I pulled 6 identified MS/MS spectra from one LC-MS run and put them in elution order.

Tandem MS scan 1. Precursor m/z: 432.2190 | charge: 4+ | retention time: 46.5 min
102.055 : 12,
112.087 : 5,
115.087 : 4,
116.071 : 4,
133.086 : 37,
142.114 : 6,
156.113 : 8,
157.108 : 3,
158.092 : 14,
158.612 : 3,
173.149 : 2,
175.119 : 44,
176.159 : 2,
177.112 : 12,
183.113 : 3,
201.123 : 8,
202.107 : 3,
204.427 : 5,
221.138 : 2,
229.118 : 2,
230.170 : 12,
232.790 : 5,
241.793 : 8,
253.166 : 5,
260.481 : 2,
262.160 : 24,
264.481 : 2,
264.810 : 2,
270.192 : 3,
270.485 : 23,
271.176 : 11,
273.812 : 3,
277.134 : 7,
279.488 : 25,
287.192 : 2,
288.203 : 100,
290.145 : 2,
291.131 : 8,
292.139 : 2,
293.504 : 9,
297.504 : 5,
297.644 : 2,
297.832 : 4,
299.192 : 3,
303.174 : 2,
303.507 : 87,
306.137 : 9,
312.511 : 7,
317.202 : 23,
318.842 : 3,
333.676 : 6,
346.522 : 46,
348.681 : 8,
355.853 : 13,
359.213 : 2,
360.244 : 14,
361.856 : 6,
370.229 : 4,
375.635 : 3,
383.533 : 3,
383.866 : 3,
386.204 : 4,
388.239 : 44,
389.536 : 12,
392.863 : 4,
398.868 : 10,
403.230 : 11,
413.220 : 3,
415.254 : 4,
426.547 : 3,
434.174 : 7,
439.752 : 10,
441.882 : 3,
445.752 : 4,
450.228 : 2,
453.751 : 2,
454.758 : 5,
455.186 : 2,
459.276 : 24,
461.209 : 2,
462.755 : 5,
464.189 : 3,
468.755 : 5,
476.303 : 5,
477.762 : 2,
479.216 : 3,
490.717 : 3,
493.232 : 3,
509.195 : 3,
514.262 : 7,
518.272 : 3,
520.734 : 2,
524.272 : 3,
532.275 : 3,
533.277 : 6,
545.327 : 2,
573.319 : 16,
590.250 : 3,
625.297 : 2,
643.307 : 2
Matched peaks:
- 102.055: E immonium
- 112.087: R-NH3 immonium
- 157.108: y1-H2O
- 158.092: y1-NH3
- 175.119: y1
- 230.170: cleaved tag
- 270.192: y2-H2O
- 271.176: y2-NH3
- 288.203: y2
- 317.202: b1
- 360.244: a2
- 370.229: b2-H2O
- 386.204: y3-NH3
- 388.239: b2
- 403.230: y3
- 455.186: y7-H2O++
- 459.276: b3
- 464.189: y7++
- 493.232: internal-LIVE[Cation:Ca]
- 509.195: internal-IVE[Cation:Ca]E
- 514.262: y4-H2O
- 520.734: y8++
- 532.275: y4
- 545.327: a4
- 573.319: b4
- 643.307: y5-H2O
Shortlist:
1. [TMT6plex]-SAANLIVEEEDLR plus a calcium ion in place of two protons (+37.947 Da), site not determined - strong, 90%
From protein: Titin (Ttn, A2ASS6)

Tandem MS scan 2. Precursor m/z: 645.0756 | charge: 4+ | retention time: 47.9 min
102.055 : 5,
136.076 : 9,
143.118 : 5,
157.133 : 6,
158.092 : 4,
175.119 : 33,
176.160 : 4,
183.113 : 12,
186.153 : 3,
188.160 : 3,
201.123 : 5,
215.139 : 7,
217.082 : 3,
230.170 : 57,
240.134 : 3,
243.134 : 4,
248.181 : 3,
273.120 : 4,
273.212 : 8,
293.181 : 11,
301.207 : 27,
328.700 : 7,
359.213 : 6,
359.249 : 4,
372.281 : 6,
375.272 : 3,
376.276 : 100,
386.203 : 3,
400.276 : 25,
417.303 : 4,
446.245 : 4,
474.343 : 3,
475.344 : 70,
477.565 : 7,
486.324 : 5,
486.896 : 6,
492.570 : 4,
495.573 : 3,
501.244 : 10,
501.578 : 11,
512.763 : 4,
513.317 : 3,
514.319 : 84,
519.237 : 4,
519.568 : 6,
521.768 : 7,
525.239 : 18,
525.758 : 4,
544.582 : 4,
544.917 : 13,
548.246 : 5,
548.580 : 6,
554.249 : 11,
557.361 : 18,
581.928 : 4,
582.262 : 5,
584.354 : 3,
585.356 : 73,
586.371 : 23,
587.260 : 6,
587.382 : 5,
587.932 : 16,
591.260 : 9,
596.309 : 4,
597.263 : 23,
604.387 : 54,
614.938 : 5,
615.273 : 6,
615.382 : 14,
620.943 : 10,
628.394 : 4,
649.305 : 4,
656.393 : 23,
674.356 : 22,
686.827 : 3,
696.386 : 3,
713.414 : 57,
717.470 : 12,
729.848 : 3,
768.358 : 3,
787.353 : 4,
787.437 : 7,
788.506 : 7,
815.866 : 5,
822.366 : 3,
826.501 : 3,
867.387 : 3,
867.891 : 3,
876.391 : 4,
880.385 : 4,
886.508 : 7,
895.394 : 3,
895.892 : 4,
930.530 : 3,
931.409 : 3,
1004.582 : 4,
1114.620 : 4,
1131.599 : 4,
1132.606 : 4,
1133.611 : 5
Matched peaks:
- 102.055: E immonium
- 136.076: Y immonium
- 183.113: internal-LS-H2O
- 201.123: internal-LS
- 215.139: internal-IE-CO
- 217.082: internal-SE
- 230.170: cleaved tag
- 243.134: internal-IE
- 273.212: a1
- 301.207: b1
- 359.249: y1-NH3
- 372.281: a2
- 376.276: y1
- 400.276: b2
- 475.344: y2
- 486.324: a3
- 514.319: b3
- 557.361: a4
- 585.356: b4
- 586.371: y3-H2O
- 604.387: y3
- 628.394: a5
- 656.393: b5
- 686.827: y10++
- 696.386: b6-NH3
- 713.414: b6
- 717.470: y4
- 768.358: y11++
- 788.506: y5
- 826.501: b7
- 867.387: y13-H2O++
- 867.891: y13-NH3++
- 876.391: y13++
- 1004.582: y7
Shortlist:
1. [TMT6plex]-AVNAAGLSEYSQDSEAIEVK[TMT6plex] plus a calcium ion in place of two protons (+37.947 Da), site not determined - strong, 90%
From protein: Myomesin-1 (Myom1, Q62234)

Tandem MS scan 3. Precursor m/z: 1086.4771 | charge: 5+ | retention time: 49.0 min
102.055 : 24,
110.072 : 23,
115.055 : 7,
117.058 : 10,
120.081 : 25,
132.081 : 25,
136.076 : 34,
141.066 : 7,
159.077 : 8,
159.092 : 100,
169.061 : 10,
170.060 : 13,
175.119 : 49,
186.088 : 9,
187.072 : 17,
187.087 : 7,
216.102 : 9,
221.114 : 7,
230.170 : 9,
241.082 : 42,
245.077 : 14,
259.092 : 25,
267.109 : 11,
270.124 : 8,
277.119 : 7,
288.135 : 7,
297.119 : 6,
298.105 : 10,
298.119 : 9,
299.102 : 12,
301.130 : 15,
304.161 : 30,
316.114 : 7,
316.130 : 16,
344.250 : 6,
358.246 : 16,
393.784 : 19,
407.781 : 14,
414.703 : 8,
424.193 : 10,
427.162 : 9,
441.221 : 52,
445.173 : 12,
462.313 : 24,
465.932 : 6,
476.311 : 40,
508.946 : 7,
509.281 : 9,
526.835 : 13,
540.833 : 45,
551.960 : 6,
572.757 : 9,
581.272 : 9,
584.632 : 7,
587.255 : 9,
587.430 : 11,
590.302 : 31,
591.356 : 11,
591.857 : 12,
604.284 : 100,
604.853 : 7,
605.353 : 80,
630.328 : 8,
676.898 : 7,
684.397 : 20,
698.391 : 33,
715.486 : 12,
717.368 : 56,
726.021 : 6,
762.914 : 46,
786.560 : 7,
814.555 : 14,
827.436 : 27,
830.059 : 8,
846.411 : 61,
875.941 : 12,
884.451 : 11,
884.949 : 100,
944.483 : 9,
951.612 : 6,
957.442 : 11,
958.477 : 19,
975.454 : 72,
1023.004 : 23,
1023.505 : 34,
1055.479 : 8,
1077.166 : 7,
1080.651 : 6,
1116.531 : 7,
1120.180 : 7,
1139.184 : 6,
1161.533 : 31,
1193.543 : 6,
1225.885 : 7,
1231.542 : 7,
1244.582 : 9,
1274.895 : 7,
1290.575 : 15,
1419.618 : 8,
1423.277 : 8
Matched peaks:
- 102.055: E immonium
- 110.072: H immonium
- 120.081: F immonium
- 136.076: Y immonium
- 159.077: internal-EG-CO
- 159.092: W immonium
- 169.061: internal-EG-H2O
- 175.119: y1
- 186.088: internal-GQ
- 187.072: internal-EG
- 221.114: y3++
- 230.170: cleaved tag
- 241.082: internal-EE-H2O
- 245.077: internal-ED
- 259.092: internal-EE
- 267.109: internal-HE
- 277.119: internal-FE
- 288.135: internal-EW-CO
- 298.105: internal-EEG-H2O
- 298.119: internal-EW-H2O
- 301.130: internal-YH
- 304.161: y2
- 316.114: internal-EEG
- 316.130: internal-EW
- 358.246: b2++
- 407.781: b3++
- 414.703: y6-H2O++
- 424.193: y3-NH3
- 427.162: internal-EEW-H2O
- 441.221: y3
- 445.173: internal-EEW
- 465.932: b7+++
- 476.311: b4++
- 508.946: b8+++
- 509.281: b8+++ iso1
- 540.833: b5++
- 551.960: b9+++
- 572.757: y8-NH3++
- 581.272: y8++
- 587.255: y4-NH3
- 587.430: b1
- 590.302: b10+++
- 604.284: y4
- 605.353: b6++
- 698.391: b7++
- 715.486: b2
- 717.368: y5
- 762.914: b8++
- 786.560: a3
- 814.555: b3
- 827.436: b9++
- 830.059: b16+++
- 846.411: y6
- 875.941: b10-H2O++
- 884.949: b10++
- 951.612: b4
- 957.442: y7-H2O
- 958.477: b11++
- 975.454: y7
- 1023.004: b12++
- 1023.505: b12++ iso1
- 1080.651: b5
- 1161.533: y8
- 1231.542: b25+++
- 1244.582: b16++
- 1290.575: y9
- 1419.618: y10
Shortlist:
1. [TMT6plex]-K[TMT6plex]QVHEEWEEDFEEGQEYYEREEGYDEGEEEWEEIYHER via the M+2 peak - very strong, 98%
Calculated monoisotopic mass: 5425.3438 Da; Share of listed intensity explained: 83%; From protein: Titin (Ttn, A2ASS6)

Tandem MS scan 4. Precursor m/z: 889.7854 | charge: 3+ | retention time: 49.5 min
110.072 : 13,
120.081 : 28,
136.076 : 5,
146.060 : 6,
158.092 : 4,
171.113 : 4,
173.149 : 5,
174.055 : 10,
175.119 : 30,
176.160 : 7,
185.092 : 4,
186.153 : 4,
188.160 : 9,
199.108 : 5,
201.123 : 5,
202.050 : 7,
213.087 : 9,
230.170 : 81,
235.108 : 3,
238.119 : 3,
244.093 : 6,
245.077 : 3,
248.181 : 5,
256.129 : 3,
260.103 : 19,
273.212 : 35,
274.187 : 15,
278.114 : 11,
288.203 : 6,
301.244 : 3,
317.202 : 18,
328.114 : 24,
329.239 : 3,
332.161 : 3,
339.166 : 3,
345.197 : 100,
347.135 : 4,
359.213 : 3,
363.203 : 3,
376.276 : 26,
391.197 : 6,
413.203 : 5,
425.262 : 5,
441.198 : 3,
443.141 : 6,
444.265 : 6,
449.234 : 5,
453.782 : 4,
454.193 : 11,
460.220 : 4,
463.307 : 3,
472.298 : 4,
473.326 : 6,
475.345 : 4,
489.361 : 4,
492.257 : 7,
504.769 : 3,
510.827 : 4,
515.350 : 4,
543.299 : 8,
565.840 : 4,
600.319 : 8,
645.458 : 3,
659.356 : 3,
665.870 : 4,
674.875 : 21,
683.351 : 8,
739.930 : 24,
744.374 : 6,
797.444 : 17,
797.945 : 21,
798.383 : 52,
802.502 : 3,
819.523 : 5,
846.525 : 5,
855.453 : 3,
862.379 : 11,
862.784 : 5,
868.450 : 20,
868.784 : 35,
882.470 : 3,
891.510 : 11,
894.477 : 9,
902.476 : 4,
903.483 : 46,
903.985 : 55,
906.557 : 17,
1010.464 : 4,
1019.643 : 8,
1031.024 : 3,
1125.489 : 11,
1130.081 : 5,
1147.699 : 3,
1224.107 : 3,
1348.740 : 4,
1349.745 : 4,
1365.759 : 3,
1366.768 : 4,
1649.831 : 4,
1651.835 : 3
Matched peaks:
- 158.092: y1-NH3
- 175.119: y1
- 230.170: cleaved tag
- 238.119: internal-PTG-H2O
- 256.129: internal-PTG
- 317.202: a1
- 328.114: internal-DPD
- 345.197: b1
- 441.198: internal-PDDI
- 443.141: internal-DPDD
- 453.782: y6++
- 460.220: internal-IW[Dioxidation]Q
- 515.350: y2-NH3
- 543.299: b3
- 565.840: y8-NH3++
- 600.319: b4
- 645.458: y3
- 674.875: y9-NH3++
- 739.930: y10++
- 797.444: y11++
- 797.945: y11++ iso1
- 798.383: b6-CH4SO
- 802.502: y5-NH3
- 819.523: y5
- 862.379: b6
- 868.450: parent-CH4SO+++
- 868.784: parent-CH4SO+++ iso1
- 894.477: y13-H2O++
- 903.483: y13++
- 903.985: y13++ iso1
- 906.557: y6
- 1010.464: b8-CH4SO
- 1019.643: y7
- 1125.489: b9-CH4SO
- 1147.699: y8
- 1348.740: y9-NH3
- 1349.745: y9-NH3 iso1
- 1365.759: y9
- 1366.768: y9 iso1
Shortlist:
1. [TMT6plex]-DPTGM[Oxidation]DPDDIW[Dioxidation]QLSSSLK[TMT6plex]R - strong, 90%
Calculated monoisotopic mass: 2666.3263 Da; Share of listed intensity explained: 62%; From protein: Signal peptidase complex subunit 2 (Spcs2, Q9CYN2)

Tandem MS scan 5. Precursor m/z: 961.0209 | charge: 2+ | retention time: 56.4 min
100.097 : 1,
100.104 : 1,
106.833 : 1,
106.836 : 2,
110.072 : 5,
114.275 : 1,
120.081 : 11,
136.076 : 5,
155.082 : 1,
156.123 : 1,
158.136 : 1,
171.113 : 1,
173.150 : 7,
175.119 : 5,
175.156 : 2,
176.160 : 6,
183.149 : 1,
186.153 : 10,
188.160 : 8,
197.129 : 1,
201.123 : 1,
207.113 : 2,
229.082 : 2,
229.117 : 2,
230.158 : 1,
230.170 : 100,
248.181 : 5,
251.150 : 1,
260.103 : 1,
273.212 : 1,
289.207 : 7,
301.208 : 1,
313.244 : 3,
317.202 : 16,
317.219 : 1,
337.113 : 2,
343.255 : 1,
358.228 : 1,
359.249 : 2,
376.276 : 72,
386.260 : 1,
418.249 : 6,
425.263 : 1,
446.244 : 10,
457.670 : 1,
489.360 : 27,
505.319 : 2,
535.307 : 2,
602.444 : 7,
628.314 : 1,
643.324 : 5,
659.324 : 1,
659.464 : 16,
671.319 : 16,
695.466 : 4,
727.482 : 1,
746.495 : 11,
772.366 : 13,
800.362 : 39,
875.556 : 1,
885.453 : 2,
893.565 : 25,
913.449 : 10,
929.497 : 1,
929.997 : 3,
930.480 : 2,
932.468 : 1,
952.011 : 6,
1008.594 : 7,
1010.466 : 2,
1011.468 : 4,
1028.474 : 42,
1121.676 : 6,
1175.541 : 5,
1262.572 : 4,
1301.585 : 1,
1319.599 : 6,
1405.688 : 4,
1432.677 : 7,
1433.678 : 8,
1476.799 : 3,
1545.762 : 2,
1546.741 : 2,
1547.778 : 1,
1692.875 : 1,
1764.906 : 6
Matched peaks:
- 120.081: F immonium
- 171.113: internal-GL
- 201.123: internal-LD-CO
- 229.117: internal-LD
- 230.170: cleaved tag
- 289.207: a1
- 317.202: b1
- 359.249: y1-NH3
- 376.276: y1
- 418.249: a2
- 446.244: b2
- 489.360: y2
- 602.444: y3
- 643.324: a5
- 659.464: y4
- 671.319: b5
- 746.495: y5
- 772.366: a6
- 800.362: b6
- 875.556: y6-H2O
- 885.453: a7
- 893.565: y6
- 913.449: b7
- 952.011: parent-H2O++
- 1008.594: y7
- 1010.466: b8-H2O
- 1028.474: b8
- 1121.676: y8
- 1175.541: b9
- 1262.572: b10
- 1301.585: b11-H2O
- 1319.599: b11
- 1432.677: b12
- 1433.678: b12 iso1
- 1545.762: b13
Shortlist:
1. [TMT6plex]-SED[Dehydrated]AGELDFSGLLK[TMT6plex] - strong, 85%
Calculated monoisotopic mass: 1920.0246 Da; Share of listed intensity explained: 80%; From protein: Myosin-binding protein C, fast-type (Mybpc2, Q5XKE0)

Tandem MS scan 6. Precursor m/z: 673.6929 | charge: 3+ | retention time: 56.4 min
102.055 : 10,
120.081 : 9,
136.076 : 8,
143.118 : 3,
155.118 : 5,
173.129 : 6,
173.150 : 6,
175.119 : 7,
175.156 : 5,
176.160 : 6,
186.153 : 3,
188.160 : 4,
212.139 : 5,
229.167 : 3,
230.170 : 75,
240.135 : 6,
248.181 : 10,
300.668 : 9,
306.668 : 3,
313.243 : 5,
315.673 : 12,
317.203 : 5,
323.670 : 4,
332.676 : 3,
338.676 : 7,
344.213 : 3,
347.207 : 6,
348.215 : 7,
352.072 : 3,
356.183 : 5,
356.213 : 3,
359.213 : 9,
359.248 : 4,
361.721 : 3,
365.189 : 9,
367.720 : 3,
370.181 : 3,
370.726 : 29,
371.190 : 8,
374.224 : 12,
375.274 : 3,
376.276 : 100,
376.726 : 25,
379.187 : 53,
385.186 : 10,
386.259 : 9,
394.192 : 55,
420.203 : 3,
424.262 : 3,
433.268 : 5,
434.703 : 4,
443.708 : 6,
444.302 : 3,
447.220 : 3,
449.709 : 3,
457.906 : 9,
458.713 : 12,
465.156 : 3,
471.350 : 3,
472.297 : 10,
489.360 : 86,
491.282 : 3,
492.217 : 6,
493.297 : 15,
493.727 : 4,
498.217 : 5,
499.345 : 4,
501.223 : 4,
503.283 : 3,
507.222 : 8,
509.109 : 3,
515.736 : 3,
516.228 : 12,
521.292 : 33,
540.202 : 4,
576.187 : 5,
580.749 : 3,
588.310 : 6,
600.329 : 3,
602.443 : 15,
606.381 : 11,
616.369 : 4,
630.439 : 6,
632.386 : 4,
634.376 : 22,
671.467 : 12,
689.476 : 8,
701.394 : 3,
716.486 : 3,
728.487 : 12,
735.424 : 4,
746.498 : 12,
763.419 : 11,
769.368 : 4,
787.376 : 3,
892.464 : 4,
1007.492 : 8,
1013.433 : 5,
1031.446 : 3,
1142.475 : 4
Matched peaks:
- 102.055: E immonium
- 120.081: F immonium
- 230.170: cleaved tag
- 317.203: b1
- 356.213: b2-H2O
- 359.248: y1-NH3
- 374.224: b2
- 376.276: y1
- 471.350: y2-H2O
- 489.360: y2
- 493.297: a3
- 503.283: b3-H2O
- 521.292: b3
- 602.443: y3
- 606.381: a4
- 616.369: b4-H2O
- 634.376: b4
- 671.467: y4-H2O
- 689.476: y4
- 728.487: y5-H2O
- 746.498: y5
- 769.368: b5-H2O
- 787.376: b5
- 1013.433: b7-H2O
- 1031.446: b7
- 1142.475: b8-H2O
Shortlist:
1. [TMT6plex]-SGFIEEDELGSILK[TMT6plex] and an aluminium ion in place of three protons (+23.958 Da), position not fixed by the fragments - strong, 90%
From protein: Parvalbumin alpha (Pvalb, P32848)

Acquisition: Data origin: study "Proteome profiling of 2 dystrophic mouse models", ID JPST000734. Sample origin: Mus musculus. The sample: strain: C57BL/6 background; material: tibialis anterior muscle; health: mixed: healthy and Duchenne muscular dystrophy models; time: 80 weeks of age; multiplexed genotypes: wild type, mdx, mdx52 (3 mice each); fraction: IEF fraction 21. The proteins were cleaved with trypsin. Fragmentation was carried out by HCD, with Q Exactive as the instrument.